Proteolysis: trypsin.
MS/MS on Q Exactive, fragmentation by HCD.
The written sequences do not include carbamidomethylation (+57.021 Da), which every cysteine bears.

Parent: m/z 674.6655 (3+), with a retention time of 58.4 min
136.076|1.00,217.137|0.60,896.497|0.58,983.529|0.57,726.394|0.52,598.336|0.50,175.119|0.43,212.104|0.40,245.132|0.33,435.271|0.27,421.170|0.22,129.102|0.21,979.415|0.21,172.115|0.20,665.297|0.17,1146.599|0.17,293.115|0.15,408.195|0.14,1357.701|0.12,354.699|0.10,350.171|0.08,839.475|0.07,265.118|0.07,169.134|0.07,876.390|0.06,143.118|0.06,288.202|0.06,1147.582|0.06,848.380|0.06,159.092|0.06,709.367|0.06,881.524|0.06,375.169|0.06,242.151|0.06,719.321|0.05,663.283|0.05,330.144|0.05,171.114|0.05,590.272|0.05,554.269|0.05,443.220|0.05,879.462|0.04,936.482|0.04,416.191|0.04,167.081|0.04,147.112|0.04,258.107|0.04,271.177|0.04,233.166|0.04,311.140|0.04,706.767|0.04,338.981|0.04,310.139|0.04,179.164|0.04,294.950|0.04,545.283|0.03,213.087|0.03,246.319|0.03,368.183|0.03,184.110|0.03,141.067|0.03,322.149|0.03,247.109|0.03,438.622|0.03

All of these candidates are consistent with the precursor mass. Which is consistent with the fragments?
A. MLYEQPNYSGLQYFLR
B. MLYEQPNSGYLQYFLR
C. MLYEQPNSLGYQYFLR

Option A. How many b and y ions match? 14 for A, 12 for B and 11 for C.

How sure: 99%
Fragment annotation: immonium Y 136.076 | int(GL-CO) 143.118 | int(GL) 171.114 | y1 175.119 | int(PN-CO) 184.110 | int(PN) 212.104 | a2 217.137 | int(LQ) 242.151 | b2 245.132 | int(EQ) 258.107 | int(YE-CO) 265.118 | y2-NH3 271.177 | y2 288.202 | int(YE) 293.115 | int(YF) 311.140 | int(PNY) 375.169 | b3 408.195 | int(YEQ) 421.170 | y3 435.271 | y4 598.336 | b5 665.297 | y5-NH3 709.367 | y5 726.394 | y6 839.475 | b7 876.390 | y7-NH3 879.462 | y7 896.497 | y8 983.529 | y9 1146.599 | y11 1357.701